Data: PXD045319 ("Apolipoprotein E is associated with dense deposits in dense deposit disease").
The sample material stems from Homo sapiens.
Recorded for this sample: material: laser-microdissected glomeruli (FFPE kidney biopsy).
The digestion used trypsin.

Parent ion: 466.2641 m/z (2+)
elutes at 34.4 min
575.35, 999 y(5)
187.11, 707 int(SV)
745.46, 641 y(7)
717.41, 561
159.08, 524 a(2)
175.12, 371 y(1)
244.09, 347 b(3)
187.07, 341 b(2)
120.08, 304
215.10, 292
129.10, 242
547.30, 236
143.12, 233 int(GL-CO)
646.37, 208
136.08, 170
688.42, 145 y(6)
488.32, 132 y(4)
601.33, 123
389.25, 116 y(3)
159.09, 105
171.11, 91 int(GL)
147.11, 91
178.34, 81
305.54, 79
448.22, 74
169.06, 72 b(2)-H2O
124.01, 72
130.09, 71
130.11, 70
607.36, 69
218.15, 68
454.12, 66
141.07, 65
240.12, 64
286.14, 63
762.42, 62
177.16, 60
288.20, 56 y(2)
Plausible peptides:
* DAGLSVTLR	high
Chemical formula: C39H70N12O14
Calculated monoisotopic mass: 930.5134 Da
Backbone bonds with an ion: 7 of 8
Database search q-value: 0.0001
Source protein: Membrane-associated guanylate kinase, WW and PDZ domain-containing protein 2 (MAGI2, Q86UL8)
Location: 997-1005
Species: Homo sapiens
Residues the ladder does not order: D1-A2